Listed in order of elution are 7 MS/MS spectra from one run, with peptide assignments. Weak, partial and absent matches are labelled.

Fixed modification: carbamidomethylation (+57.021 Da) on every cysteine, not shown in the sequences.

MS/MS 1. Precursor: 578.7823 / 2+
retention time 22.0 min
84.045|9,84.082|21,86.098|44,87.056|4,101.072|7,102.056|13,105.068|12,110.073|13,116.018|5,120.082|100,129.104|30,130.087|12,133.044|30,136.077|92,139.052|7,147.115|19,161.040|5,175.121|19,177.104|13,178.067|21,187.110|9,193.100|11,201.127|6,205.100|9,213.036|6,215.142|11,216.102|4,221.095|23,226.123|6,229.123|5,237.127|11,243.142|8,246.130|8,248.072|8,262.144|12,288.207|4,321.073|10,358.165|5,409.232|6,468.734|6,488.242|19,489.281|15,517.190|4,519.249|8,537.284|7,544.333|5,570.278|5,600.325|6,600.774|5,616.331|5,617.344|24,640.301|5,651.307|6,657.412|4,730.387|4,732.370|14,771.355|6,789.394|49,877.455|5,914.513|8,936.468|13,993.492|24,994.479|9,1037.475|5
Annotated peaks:
84.045 imm(Q-NH3)
86.098 imm(L/I)
87.056 imm(N)
101.072 imm(Q)
120.082 imm(F)
136.077 imm(Y)
175.121 y1+
177.104 internal-GF-CO
193.100 a2+
205.100 internal-GF
216.102 internal-QS
221.095 b2+
288.207 y2+
468.734 y8++
488.242 y9-H2O++
489.281 y4+
617.344 y5+
732.370 y6+
789.394 y7+
936.468 y8+
993.492 y9+
Call: YGFGDQSNLR
Confidence in the match: near certain, 99%
Monoisotopic mass: 1155.5309 Da
Intensity explained: 56%
Backbone bonds with an ion: 8 of 9
From protein: Saccharopine dehydrogenase-like oxidoreductase (SCCPDH, Q8NBX0)
Position in protein: 202-211

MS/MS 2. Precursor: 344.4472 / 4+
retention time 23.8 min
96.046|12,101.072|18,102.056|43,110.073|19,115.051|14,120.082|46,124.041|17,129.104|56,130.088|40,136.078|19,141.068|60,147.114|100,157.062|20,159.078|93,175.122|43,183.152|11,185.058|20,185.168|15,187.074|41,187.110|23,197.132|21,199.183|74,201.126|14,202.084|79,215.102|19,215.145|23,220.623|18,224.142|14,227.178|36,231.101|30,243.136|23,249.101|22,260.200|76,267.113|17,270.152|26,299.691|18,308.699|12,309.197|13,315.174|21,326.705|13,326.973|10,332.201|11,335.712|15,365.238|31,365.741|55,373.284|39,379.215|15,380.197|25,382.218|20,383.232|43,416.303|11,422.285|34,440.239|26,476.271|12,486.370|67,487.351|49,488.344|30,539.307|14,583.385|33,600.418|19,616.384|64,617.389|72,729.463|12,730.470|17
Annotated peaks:
101.072 imm(Q)
102.056 a1+
110.073 imm(H)
175.122 y1+
220.623 y3++
249.101 b2-H2O+
267.113 b2+
270.152 y4++
326.705 y5++
380.197 b3+
382.218 y6-H2O++
440.239 y3+
539.307 y4+
Call: EHLITELVHQR
Confidence in the match: toss-up, 45%

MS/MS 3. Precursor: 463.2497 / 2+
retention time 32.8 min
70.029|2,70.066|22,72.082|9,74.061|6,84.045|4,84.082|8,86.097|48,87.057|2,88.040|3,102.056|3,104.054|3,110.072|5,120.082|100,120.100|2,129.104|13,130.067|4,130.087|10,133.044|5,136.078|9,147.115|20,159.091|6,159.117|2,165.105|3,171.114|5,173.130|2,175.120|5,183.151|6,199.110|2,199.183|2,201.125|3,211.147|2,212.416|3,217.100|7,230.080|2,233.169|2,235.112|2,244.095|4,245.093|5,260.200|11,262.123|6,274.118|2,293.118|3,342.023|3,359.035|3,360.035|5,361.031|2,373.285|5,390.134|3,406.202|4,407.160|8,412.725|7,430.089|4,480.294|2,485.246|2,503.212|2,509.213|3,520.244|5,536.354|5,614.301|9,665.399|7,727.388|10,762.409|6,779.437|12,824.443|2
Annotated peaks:
70.066 imm(P)
74.061 a1+
84.045 imm(E-H2O)
86.097 imm(L/I)
102.056 imm(E)
120.082 imm(F)
136.078 imm(Y)
171.114 a2+
175.120 y1+
183.151 internal-PL-CO
199.110 b2+
211.147 internal-PL
412.725 y6++
485.246 y3+
614.301 y4+
727.388 y5+
824.443 y6+
Call: TPLEFYR
Confidence in the match: toss-up, 55%

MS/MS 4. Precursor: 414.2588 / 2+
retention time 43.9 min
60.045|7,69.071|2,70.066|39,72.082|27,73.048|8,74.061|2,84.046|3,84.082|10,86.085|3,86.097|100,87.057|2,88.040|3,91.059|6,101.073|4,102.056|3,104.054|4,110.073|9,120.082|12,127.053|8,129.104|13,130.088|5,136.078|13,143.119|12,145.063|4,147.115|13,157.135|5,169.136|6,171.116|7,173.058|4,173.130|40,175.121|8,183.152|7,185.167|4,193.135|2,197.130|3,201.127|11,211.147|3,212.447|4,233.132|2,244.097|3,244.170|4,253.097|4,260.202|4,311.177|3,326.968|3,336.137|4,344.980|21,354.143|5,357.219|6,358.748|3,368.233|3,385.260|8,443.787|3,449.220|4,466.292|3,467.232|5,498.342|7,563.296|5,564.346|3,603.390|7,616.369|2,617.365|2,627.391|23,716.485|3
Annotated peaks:
60.045 a1+
70.066 imm(P)
84.046 imm(E-H2O)
86.097 imm(L/I)
102.056 imm(E)
173.130 a2+
175.121 y1+
183.152 internal-IP-CO
201.127 b2+
211.147 internal-IP
368.233 y3-NH3+
385.260 y3+
498.342 y4+
627.391 y5+
Call: SIEIPLR
Confidence in the match: long shot, 25%

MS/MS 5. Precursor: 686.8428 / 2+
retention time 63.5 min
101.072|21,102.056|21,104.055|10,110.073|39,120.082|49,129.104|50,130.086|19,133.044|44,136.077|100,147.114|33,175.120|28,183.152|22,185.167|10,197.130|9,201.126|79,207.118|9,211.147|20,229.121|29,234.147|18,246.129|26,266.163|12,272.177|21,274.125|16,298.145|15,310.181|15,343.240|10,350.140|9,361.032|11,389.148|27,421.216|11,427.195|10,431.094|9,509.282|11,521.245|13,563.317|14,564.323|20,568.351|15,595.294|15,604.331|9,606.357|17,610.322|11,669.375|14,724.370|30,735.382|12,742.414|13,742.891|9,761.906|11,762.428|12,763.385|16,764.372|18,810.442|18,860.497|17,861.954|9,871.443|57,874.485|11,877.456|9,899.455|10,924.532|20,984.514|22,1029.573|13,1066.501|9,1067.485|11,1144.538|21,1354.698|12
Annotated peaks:
101.072 imm(Q)
120.082 imm(F)
129.104 y1-H2O+
130.086 y1-NH3+
133.044 imm(C(cam))
136.077 imm(Y)
147.114 y1+
201.126 a2+
229.121 b2+
310.181 y2+
389.148 b3+
421.216 y3-NH3+
509.282 y4+
610.322 y5+
724.370 y6+
871.443 y7+
984.514 y8+
1144.538 y9+
Call: DICLFNTAQYK
Confidence in the match: near certain, 99%
Monoisotopic mass: 1371.6493 Da
Intensity explained: 48%
Backbone bonds with an ion: 8 of 10
From protein: Beta-arrestin-1 (ARRB1, P49407)
Position in protein: 240-250

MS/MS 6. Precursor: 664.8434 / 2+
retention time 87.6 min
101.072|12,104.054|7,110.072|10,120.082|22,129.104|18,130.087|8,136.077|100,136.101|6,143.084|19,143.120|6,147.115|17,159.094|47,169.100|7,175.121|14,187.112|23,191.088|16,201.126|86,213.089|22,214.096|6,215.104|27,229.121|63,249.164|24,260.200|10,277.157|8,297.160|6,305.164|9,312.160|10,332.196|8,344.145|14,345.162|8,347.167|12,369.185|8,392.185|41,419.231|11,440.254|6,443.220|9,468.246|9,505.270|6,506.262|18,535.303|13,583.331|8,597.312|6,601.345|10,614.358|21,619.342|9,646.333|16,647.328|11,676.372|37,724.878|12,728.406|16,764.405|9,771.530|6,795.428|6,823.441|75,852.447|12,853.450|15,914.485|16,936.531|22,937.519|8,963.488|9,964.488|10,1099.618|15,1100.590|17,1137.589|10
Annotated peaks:
101.072 imm(Q)
129.104 y1-H2O+
130.087 y1-NH3+
147.115 y1+
159.094 imm(W)
201.126 a2+
229.121 b2+
260.200 y2+
614.358 y5+
728.406 y6+
914.485 y7+
Call: DIWWNPEQLK
Confidence in the match: near certain, 99%
Monoisotopic mass: 1327.6561 Da
Intensity explained: 28%
Backbone bonds with an ion: 6 of 9
From protein: HEAT repeat-containing protein 1 (HEATR1, Q9H583)
Position in protein: 810-819

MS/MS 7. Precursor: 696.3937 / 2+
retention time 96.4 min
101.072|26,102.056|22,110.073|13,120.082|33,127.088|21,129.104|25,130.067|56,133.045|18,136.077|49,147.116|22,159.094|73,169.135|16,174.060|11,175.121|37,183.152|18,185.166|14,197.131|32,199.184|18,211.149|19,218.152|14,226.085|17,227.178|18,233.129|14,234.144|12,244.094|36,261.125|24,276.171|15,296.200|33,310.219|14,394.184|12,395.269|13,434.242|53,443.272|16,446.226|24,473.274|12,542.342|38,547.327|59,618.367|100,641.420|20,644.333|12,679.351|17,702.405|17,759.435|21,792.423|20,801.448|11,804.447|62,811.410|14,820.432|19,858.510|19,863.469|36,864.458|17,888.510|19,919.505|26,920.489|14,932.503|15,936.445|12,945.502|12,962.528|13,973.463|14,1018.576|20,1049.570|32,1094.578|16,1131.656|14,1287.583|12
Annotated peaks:
120.082 imm(F)
129.104 y1-H2O+
136.077 imm(Y)
147.116 y1+
233.129 a2+
234.144 y2+
261.125 b2+
446.226 y4+
473.274 b4+
820.432 y7+
919.505 y8+
1018.576 y9+
1131.656 y10+
Call: YPIVVFLNPDSK
Confidence in the match: likely, 80%

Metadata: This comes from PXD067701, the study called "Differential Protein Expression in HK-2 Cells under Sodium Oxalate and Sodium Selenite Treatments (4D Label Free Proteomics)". Origin (species): Homo sapiens. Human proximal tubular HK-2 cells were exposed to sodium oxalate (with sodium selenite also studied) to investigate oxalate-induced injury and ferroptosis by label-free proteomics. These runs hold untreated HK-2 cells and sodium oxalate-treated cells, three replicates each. Cleavage enzyme: trypsin. Precursors were fragmented using HCD; instrument: Q Exactive.